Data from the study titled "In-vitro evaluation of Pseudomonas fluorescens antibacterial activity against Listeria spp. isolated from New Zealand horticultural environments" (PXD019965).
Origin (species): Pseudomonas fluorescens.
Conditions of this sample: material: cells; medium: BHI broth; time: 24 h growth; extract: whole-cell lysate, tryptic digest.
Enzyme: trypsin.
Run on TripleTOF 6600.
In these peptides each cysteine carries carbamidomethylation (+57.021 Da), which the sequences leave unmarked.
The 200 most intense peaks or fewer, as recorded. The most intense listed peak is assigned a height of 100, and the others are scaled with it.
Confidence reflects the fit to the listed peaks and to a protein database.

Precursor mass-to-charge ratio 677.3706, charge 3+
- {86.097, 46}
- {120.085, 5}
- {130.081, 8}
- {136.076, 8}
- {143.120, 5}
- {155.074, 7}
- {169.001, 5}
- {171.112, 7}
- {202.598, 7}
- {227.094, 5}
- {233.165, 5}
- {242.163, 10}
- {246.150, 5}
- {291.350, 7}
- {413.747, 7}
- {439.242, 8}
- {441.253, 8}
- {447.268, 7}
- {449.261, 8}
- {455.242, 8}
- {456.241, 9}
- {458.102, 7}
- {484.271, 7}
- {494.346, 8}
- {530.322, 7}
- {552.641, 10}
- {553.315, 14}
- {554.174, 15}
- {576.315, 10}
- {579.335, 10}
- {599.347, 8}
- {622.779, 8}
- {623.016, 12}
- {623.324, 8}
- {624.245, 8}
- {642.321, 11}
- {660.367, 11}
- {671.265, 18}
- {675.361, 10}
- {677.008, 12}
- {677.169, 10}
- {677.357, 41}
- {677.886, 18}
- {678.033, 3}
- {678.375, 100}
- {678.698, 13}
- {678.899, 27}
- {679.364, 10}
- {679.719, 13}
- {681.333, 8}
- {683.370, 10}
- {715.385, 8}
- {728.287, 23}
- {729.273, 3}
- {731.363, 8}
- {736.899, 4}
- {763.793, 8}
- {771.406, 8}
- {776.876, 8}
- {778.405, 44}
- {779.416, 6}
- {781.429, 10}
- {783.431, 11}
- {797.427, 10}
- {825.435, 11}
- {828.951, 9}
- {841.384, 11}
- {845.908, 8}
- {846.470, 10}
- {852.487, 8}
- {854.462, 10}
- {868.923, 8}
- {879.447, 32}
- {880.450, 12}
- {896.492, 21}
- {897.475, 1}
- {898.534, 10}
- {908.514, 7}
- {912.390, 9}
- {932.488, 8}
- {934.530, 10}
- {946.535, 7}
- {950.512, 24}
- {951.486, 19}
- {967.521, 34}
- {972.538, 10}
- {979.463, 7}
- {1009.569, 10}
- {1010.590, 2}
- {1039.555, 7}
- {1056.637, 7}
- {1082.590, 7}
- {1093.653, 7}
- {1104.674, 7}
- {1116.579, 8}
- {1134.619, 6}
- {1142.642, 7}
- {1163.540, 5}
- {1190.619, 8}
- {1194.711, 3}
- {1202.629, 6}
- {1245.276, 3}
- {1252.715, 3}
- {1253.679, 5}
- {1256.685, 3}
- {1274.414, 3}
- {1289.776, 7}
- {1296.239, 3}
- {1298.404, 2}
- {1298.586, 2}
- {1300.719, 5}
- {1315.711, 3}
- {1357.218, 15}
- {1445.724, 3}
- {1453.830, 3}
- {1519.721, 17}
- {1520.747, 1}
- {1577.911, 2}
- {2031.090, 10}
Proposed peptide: CDVVLPLVAIATPIEYTR (0.90)
Mods: only the fixed ones
Formula: C92H152N22O27S
Matched intensity: 20%
Explained peaks: [(86.097, "imm(L/I)"), (778.405, "y6"), (967.521, "b9"), (879.447, "y7"), (950.512, "y8"), (896.492, "b8"), (880.450, "y7 M+1"), (797.427, "b7"), (136.076, "imm(Y)"), (932.488, "y8-H2O"), (779.416, "y6 M+1"), (1134.619, "y10"), (1252.715, "b12")]